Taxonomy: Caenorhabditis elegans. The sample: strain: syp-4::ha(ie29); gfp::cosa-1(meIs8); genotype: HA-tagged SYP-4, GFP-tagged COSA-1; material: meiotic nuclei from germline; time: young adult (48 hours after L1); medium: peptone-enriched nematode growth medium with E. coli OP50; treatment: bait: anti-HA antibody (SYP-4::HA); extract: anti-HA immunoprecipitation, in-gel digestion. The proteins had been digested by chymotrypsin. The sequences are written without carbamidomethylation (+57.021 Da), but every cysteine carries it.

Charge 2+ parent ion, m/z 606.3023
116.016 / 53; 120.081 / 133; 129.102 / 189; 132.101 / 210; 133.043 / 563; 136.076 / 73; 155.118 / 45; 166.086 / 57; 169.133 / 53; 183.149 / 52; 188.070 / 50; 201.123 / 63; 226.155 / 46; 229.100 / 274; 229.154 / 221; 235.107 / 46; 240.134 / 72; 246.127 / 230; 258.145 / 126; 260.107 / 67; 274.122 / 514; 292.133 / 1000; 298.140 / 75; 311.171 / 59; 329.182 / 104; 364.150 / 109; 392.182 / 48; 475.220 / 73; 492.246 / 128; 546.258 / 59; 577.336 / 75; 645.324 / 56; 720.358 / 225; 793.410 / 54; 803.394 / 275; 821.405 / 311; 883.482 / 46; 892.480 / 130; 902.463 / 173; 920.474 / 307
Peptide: KEAYLDTVCL, probability 0.99
Formula: C53H86N12O18S | Matched intensity: 73% | Backbone bonds with an ion: 7 of 9 | Protein: Probable isocitrate dehydrogenase [NAD] subunit alpha, mitochondrial (idha-1, Q93714) | Position in protein: 221-230 | Neutral mass: 1210.590 Da
What each peak is:
| m/z | ion |
|---|---|
| 132.10 | y1 |
| 292.13 | y2 |
| 258.15 | b2 |
| 329.18 | b3 |
| 492.25 | b4 |
| 720.36 | b6 |
| 821.41 | b7 |
| 920.47 | b8 |
| 274.12 | y2-H2O |
| 240.13 | b2-H2O |
| 311.17 | b3-H2O |
| 475.22 | b4-NH3 |
| 803.39 | b7-H2O |
| 902.46 | b8-H2O |
| 793.41 | a7 |
| 892.48 | a8 |
| 201.12 | int TV |
| 235.11 | int AY |
| 260.11 | int VC |
| 364.15 | int EAY |
| 392.18 | int YLD |
| 133.04 | imm C(cam) |
| 136.08 | imm Y |